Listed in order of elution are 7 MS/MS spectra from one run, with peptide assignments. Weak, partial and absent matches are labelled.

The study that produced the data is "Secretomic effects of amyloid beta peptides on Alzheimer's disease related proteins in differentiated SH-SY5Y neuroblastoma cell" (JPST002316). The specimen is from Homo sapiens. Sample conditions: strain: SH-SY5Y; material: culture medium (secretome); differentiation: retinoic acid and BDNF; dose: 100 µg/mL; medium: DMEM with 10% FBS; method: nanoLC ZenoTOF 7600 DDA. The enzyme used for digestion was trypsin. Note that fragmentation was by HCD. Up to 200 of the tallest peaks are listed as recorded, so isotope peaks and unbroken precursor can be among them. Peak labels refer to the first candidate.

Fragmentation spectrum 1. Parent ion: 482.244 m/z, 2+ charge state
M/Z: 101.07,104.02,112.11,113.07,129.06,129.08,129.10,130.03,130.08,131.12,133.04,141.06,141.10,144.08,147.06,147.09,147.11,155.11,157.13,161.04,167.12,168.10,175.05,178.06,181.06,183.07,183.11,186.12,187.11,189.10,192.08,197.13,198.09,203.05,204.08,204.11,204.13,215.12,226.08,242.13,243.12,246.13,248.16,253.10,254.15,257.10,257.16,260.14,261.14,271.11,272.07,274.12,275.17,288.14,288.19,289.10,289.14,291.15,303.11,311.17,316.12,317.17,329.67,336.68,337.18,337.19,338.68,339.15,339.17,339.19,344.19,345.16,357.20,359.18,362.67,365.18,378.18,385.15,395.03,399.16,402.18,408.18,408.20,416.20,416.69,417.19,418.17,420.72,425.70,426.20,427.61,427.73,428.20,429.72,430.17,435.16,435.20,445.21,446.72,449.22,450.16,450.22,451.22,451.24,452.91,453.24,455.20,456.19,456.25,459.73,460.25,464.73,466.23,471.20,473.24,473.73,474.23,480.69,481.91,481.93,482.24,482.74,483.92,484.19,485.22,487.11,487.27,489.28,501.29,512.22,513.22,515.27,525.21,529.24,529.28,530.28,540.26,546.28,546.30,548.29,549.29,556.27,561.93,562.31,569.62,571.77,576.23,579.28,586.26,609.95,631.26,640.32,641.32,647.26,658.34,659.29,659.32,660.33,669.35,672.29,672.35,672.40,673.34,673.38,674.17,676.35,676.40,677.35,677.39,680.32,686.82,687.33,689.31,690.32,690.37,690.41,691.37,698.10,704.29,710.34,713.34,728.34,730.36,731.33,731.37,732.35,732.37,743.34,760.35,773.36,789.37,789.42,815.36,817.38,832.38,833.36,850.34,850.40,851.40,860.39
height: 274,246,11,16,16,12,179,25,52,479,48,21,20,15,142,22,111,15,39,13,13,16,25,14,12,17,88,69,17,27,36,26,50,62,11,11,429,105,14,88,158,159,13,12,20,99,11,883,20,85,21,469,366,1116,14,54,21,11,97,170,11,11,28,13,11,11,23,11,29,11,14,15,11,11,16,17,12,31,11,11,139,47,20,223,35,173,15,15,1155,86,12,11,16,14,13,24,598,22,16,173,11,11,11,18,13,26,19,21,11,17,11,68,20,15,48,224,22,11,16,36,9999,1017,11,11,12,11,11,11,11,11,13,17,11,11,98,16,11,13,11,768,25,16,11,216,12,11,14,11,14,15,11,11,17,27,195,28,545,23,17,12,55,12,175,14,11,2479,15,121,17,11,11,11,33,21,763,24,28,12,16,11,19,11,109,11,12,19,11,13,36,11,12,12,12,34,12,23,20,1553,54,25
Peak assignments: 147.11 y1 +K, 204.13 y2 +G, 275.17 y3 +A, 435.20 y4 +C(cam), 548.29 y5 +L, 676.35 y6 +Q, 338.68 y6^2, 850.40 y7 +C(pam), 425.70 y7^2, 288.14 b2 +LC(pam), 416.20 b3 +Q, 529.28 b4 +L, 689.31 b5 +C(cam), 760.35 b6 +A, 817.38 b7 +G, 130.08 y1-NH3, 187.11 y2-NH3, 257.16 y3-H2O, 418.17 y4-NH3, 659.32 y6-NH3, 833.36 y7-NH3, 417.19 y7-NH3^2, 672.29 b5-NH3, 743.34 b6-NH3, 260.14 a2, 501.29 a4, 732.35 a6, 473.24 prec-H2O^2, 473.73 prec-NH3^2, 482.24 prec^2, 246.13 int(LC(cam)-CO), 274.12 int(LC(cam)), 289.10 int(C(cam)AG), 303.11 int(C(pam)Q), 402.18 int(QLC(cam)), 576.23 int(C(pam)QLC(cam)), 133.04 Imm-C(cam), 261.14 a2+i, 426.20 y7^2+i, 474.23 prec-NH3^2+i, 482.74 prec^2+i, 530.28 b4+i, 549.29 y5+i, 660.33 y6-NH3+i, 677.35 y6+i, 851.40 y7+i
Leading candidate: LC(pam)QLC(cam)AGK (probable, 90%)
Explained intensity: 79%

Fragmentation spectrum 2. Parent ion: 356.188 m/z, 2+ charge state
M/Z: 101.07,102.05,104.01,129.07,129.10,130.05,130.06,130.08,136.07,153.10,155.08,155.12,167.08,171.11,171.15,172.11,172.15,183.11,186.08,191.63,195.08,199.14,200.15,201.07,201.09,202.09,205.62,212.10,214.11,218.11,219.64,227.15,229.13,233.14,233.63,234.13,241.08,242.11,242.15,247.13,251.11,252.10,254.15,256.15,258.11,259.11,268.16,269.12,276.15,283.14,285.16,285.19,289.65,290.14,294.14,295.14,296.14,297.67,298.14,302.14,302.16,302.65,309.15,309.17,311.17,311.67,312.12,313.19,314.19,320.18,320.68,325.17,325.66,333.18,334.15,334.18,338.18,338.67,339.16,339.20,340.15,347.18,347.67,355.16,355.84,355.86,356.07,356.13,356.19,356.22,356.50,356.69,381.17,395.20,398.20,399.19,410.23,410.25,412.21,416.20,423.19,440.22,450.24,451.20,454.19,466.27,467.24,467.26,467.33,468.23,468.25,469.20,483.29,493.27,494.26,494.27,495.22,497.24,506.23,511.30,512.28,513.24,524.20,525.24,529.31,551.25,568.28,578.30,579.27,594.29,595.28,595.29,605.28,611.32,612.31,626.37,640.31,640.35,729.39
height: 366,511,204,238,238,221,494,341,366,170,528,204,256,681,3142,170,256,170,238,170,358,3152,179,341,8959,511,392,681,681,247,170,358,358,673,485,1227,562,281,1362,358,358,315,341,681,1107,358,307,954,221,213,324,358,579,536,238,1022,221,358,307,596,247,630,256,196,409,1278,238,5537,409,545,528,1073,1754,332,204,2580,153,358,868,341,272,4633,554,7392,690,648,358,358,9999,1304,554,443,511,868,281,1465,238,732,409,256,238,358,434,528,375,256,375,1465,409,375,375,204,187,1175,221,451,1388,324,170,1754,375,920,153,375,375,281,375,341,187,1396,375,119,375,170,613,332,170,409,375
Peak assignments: 201.09 y2 +E(-h2o)A, 302.14 y3 +T, 399.19 y4 +P, 199.14 b2 +VV, 313.19 b3 +N, 410.23 b4 +P, 511.30 b5 +T, 381.17 y4-H2O, 495.22 y5-H2O, 594.29 y6-H2O, 493.27 b5-H2O, 494.26 b5-NH3, 171.15 a2, 285.19 a3, 483.29 a5, 347.18 prec-H2O^2, 347.67 prec-NH3^2, 356.19 prec^2, 172.15 a2+i, 200.15 b2+i, 202.09 y2+i, 314.19 b3+i, 356.69 prec^2+i, 494.27 b5-H2O+i, 595.29 y6-H2O+i
Leading candidate: VVNPTE(-h2o)A (uncertain, 55%); or VVNPT(-h2o)EA (outside chance, 25%)
The fragments leave the site open.

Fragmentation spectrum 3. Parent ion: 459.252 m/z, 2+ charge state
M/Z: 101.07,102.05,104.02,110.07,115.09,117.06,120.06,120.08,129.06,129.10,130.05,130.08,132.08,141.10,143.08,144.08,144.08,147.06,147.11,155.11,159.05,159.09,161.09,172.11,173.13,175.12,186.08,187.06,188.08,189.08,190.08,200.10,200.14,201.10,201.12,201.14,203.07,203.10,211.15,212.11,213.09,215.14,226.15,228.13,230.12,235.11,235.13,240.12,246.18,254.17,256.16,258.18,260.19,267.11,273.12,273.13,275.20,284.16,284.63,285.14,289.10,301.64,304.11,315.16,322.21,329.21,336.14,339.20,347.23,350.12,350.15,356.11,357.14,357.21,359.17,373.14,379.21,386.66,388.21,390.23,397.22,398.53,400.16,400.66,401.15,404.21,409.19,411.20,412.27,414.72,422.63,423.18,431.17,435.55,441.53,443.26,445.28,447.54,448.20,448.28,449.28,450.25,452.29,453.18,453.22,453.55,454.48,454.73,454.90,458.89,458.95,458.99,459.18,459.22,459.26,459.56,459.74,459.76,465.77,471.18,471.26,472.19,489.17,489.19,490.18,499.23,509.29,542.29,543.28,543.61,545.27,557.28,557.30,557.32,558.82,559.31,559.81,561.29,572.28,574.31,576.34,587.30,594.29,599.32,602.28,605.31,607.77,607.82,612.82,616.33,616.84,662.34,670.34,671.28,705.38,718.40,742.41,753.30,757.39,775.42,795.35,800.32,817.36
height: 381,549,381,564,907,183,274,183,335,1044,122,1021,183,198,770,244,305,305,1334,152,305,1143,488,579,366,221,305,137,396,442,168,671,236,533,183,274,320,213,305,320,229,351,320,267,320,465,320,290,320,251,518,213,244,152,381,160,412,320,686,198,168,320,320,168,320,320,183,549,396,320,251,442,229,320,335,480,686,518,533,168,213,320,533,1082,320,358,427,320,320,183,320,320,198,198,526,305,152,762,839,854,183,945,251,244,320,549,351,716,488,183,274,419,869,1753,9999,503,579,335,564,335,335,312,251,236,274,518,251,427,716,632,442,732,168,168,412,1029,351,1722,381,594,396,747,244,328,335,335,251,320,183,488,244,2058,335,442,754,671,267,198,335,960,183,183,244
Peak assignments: 147.11 y1 +K, 448.20 y3 +DE(cam), 561.29 y4 +I, 662.34 y5 +T, 775.42 y6 +L, 388.21 y6^2, 143.08 b2 +AA, 256.16 b3 +L, 357.21 b4 +T, 129.10 y1-H2O, 130.08 y1-NH3, 431.17 y3-NH3, 543.28 y4-H2O, 757.39 y6-H2O, 379.21 y6-H2O^2, 414.72 y7-H2O^2, 339.20 b4-H2O, 452.29 b5-H2O, 115.09 a2, 450.25 prec-H2O^2
Leading candidate: AALTIDE(cam)K (outside chance, 25%); or AALTID(cam)EK (outside chance, 25%)
The fragments leave the site open.

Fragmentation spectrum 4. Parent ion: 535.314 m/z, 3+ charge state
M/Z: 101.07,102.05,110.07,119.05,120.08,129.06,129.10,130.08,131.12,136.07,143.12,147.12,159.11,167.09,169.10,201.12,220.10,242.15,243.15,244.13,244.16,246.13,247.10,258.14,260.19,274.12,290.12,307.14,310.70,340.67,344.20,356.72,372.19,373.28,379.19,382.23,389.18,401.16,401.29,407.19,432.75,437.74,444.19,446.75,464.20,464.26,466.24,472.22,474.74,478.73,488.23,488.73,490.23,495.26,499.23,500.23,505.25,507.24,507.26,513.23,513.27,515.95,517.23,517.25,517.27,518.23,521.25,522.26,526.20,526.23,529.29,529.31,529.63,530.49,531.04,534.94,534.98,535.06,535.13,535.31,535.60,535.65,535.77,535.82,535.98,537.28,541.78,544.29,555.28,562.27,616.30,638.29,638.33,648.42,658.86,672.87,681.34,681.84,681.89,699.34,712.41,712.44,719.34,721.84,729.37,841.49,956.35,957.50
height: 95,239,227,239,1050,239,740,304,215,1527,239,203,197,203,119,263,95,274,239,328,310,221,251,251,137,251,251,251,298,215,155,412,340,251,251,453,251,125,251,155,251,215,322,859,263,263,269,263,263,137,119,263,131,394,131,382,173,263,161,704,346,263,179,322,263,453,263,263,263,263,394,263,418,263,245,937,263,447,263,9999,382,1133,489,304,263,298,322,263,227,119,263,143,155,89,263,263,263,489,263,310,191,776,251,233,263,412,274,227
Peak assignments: 260.19 y2 +IK, 373.28 y3 +L, 244.16 y4^2 +N, 712.44 y6 +PQ, 356.72 y6^2, 841.49 y7 +E, 681.89 y11^2, 648.42 b5, 382.23 b6^2 +D, 446.75 b7^2 +E, 495.26 b8^2 +P, 672.87 b11^2 +QNL, 129.10 y1-H2O, 437.74 b7-H2O^2, 529.31 prec-H2O^3, 529.63 prec-NH3^3, 535.31 prec^3, 522.26 int(H(cam)LVD), 102.05 Imm-E, 110.07 Imm-H, 535.65 prec^3+i, 535.98 prec^3+2i
Leading candidate: LKH(cam)LVDEPQNLIK (outside chance, 30%); or LK(cam)HLVDEPQNLIK (outside chance, 20%); or (cam)-LKHLVDEPQNLIK (outside chance, 10%)
The fragments leave the site open.

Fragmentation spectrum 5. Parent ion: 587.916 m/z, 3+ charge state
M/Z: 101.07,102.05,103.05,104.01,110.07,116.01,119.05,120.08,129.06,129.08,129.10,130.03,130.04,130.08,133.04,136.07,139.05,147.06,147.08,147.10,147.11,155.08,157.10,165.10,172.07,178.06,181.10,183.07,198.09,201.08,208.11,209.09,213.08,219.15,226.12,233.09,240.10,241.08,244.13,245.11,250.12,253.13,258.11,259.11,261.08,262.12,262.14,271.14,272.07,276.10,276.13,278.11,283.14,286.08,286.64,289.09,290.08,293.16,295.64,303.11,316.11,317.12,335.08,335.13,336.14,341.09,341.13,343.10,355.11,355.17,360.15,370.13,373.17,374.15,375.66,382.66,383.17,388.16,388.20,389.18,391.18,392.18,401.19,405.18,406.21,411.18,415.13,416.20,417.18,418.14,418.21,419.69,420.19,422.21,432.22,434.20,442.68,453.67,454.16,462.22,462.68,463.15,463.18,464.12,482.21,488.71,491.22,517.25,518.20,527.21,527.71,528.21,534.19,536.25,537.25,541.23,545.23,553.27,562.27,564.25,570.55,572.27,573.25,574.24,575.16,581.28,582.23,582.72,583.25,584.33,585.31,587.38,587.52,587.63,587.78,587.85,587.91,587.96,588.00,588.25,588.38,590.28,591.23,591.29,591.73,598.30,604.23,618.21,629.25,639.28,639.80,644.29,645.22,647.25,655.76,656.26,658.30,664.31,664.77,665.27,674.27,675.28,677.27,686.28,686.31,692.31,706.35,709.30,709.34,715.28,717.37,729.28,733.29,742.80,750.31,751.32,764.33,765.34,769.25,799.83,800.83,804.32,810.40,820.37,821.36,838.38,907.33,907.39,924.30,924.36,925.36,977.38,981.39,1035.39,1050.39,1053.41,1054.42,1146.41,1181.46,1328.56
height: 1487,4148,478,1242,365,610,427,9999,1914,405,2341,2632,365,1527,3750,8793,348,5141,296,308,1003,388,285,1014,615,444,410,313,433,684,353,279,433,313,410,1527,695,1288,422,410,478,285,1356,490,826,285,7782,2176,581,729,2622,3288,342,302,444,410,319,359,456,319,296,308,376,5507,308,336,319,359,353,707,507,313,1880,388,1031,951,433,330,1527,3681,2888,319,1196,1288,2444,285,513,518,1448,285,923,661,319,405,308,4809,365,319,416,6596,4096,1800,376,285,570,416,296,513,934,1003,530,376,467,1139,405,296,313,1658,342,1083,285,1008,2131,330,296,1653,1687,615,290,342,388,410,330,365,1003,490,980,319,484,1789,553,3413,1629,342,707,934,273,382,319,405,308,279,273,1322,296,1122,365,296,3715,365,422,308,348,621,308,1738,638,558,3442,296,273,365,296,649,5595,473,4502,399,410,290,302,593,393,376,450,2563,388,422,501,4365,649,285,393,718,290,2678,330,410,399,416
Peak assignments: 147.11 y1 +K, 262.14 y2 +D, 391.18 y3 +E, 462.22 y4 +A, 590.28 y5 +Q, 295.64 y5^2, 750.31 y6 +C(cam), 375.66 y6^2, 924.36 y7 +C(pam), 462.68 y7^2, 1053.41 y8 +E, 527.21 y8^2, 1181.46 y9 +Q, 591.23 y9^2, 664.77 y10^2 +F, 742.80 y12^2 +GV, 799.83 y13^2 +N, 278.11 b2 +YN, 335.13 b3 +G, 434.20 b4 +V, 581.28 b5 +F, 709.34 b6 +Q, 838.38 b7 +E, 129.10 y1-H2O, 130.08 y1-NH3, 244.13 y2-H2O, 245.11 y2-NH3, 373.17 y3-H2O, 572.27 y5-H2O, 573.25 y5-NH3, 286.64 y5-H2O^2, 733.29 y6-NH3, 907.33 y7-NH3, 453.67 y7-H2O^2, 454.16 y7-NH3^2, 1035.39 y8-H2O, 518.20 y8-H2O^2, 582.72 y9-NH3^2, 655.76 y10-H2O^2, 656.26 y10-NH3^2, 261.08 b2-NH3, 317.12 b3-H2O, 416.20 b4-H2O, 417.18 b4-NH3, 564.25 b5-NH3, 692.31 b6-NH3, 820.37 b7-H2O, 821.36 b7-NH3, 250.12 a2, 406.21 a4, 553.27 a5, 582.23 prec-NH3^3, 587.91 prec^3, 157.10 int(GV), 240.10 int(QE-H2O), 258.11 int(QE), 271.14 int(NGV), 276.13 int(FQ), 316.11 int(AED), 405.18 int(FQE), 418.21 int(NGVF), 463.15 int(C(pam)C(cam)Q), 101.07 Imm-Q, 120.08 Imm-F, 136.07 Imm-Y, 259.11 int(QE)+i, 336.14 b3+i, 392.18 y3+i, 463.18 y7^2+i, 588.25 prec^3+i, 591.29 y5+i, 591.73 y9^2+i, 665.27 y10^2+i, 751.32 y6+i, 925.36 y7+i, 1054.42 y8+i
Leading candidate: YNGVFQEC(pam)C(cam)QAEDK (probable, 90%)
Explained intensity: 63%

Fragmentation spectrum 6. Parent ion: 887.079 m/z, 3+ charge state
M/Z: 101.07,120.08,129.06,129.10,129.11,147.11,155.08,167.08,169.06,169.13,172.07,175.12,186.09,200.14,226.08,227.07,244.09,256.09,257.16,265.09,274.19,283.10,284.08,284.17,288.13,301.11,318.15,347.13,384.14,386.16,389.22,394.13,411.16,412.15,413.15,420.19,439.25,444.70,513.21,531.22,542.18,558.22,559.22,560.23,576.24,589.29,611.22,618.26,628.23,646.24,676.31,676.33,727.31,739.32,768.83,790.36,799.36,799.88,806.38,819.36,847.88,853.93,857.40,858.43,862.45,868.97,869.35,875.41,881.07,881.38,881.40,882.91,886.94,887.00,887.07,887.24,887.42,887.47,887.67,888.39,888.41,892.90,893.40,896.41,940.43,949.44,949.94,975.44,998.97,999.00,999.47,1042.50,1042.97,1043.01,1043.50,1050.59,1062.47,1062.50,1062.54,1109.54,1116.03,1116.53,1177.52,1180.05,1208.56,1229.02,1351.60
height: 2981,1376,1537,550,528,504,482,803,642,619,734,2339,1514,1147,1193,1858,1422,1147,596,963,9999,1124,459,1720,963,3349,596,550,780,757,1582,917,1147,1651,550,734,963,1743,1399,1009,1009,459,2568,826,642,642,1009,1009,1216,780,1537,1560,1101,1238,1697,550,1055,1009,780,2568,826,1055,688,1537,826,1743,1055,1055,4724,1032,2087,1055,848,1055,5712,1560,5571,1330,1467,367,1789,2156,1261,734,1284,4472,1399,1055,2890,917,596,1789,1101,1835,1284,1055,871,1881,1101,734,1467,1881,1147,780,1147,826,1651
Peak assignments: 147.11 y1 +K, 819.36 y15^2, 892.90 y16^2 +F, 949.44 y17^2 +L, 998.97 y18^2 +V, 1042.50 y19^2 +S, 1116.03 y20^2 +F, 1180.05 y21^2 +Q, 1208.56 y22^2 +G, 244.09 b2 +QD, 301.11 b3 +G, 576.24 b5 +QF, 875.41 b8 +SVL, 129.10 y1-H2O, 940.43 y17-H2O^2, 226.08 b2-H2O, 227.07 b2-NH3, 283.10 b3-H2O, 284.08 b3-NH3, 411.16 b4-H2O, 412.15 b4-NH3, 558.22 b5-H2O, 559.22 b5-NH3, 646.24 b6-NH3, 857.40 b8-H2O, 101.07 a1, 881.07 prec-H2O^3, 887.07 prec^3, 420.19 int(GQFS), 120.08 Imm-F, 129.11 Imm-R, 413.15 b4-NH3+i, 560.23 b5-NH3+i, 881.40 prec-H2O^3+i, 893.40 y16^2+i, 949.94 y17^2+i, 999.47 y18^2+i, 1043.01 y19^2+i, 1043.50 y19^2+2i, 1116.53 y20^2+i
Leading candidate: QDGQFSVLFTKCDSSPDSAEDVRK (probable, 90%)
Explained intensity: 43%

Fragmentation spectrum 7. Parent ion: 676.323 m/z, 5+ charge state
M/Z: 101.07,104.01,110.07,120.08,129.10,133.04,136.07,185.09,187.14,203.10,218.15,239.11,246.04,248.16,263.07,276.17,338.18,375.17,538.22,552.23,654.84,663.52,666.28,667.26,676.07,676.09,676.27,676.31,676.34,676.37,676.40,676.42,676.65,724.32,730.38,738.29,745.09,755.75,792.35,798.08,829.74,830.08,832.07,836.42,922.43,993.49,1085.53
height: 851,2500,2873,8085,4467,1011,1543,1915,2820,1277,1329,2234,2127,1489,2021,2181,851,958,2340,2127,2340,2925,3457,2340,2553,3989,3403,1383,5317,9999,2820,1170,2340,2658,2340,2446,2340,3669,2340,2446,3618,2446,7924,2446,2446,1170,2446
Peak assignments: 218.15 y2 +AK, 552.23 y4 +C(pam)C(cam), 667.26 y5 +D, 738.29 y6 +A, 338.18 b3 +SLH, 129.10 y1-H2O, 663.52 prec-CH4SO^5, 375.17 int(LC(cam)T), 110.07 Imm-H, 120.08 Imm-F, 136.07 Imm-Y
Leading candidate: SLHTLFGDKLC(cam)TVATLRETYGEM(ox)ADC(pam)C(cam)AK (uncertain, 40%)